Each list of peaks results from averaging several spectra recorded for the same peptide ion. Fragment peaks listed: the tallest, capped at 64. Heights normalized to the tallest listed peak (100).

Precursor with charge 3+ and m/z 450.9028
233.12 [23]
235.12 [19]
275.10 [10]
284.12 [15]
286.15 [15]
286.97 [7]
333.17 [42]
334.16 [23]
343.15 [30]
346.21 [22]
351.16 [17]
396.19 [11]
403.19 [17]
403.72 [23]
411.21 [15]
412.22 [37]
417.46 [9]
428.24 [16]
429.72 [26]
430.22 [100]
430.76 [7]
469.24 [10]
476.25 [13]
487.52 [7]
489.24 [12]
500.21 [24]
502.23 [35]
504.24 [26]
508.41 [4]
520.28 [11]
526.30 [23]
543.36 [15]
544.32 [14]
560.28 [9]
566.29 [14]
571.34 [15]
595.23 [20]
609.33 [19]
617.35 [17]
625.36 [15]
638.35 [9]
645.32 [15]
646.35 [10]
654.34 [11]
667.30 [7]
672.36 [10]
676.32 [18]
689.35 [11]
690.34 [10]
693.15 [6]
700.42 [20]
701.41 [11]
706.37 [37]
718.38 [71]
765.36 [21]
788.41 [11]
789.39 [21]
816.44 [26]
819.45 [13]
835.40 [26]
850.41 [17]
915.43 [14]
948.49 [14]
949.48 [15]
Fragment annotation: y3 333.17, y4 430.22, y6 706.37, y7 835.40, y8 948.49, b4 403.19, b6 645.32, y4-H2O 412.22, int. PN(deam)A 284.12, y8 M+1 949.48
Candidate: AAYPIEYIPN(deam)AK
Posterior probability: 90%
Formula: C64H95N13O19
Explained intensity: 26%
Bond coverage: 5 of 11
Residues the ladder does not order: A1-P4, Y7-I8, N10-K12

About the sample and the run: The sample comes from Zea mays. Fragmentation method: CID.